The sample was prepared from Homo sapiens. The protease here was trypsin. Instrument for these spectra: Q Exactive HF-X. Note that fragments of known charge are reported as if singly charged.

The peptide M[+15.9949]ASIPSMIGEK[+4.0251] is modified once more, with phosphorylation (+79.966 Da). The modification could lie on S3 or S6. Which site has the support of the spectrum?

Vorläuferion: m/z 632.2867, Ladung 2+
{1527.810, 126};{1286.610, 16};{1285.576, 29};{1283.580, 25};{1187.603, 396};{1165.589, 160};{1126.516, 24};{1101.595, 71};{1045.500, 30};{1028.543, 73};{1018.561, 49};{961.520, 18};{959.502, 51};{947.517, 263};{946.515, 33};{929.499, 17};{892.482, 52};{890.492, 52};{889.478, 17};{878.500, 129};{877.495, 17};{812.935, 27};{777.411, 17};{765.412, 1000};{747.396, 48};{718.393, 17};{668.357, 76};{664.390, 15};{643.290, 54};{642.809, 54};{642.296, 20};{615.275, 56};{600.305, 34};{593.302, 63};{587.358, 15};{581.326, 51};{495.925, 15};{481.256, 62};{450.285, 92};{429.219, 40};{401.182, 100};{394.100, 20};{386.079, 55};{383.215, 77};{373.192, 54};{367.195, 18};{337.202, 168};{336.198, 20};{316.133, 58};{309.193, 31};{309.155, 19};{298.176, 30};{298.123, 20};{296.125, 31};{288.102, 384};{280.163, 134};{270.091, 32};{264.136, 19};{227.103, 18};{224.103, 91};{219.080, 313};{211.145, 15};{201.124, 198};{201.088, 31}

The modification is on S3: M[+15.9949]AS[+79.9663]IPSMIGEK[+4.0251]. Localization to S3 is in line with y7^2 at 383.215, y7 at 765.412 and y8 at 878.500; localization to S6 is not.

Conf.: confident
Peaks accounted for:
| m/z | ion |
|---|---|
| 211.15 | internal IP |
| 219.08 | b2 |
| 288.10 | b3-H3PO4 |
| 298.12 | internal PSM-H2O |
| 298.18 | internal IPS |
| 316.13 | internal PSM |
| 337.20 | y3 |
| 383.22 | y7^2 |
| 386.08 | b3 |
| 401.18 | b4-H3PO4 |
| 429.22 | internal IPSM |
| 450.29 | y4 |
| 581.33 | y5 |
| 668.36 | y6 |
| 747.40 | y7-H2O |
| 765.41 | y7 |
| 878.50 | y8 |
| 947.52 | y9-H3PO4 |
| 1018.56 | y10-H3PO4 |
| 1045.50 | y9 |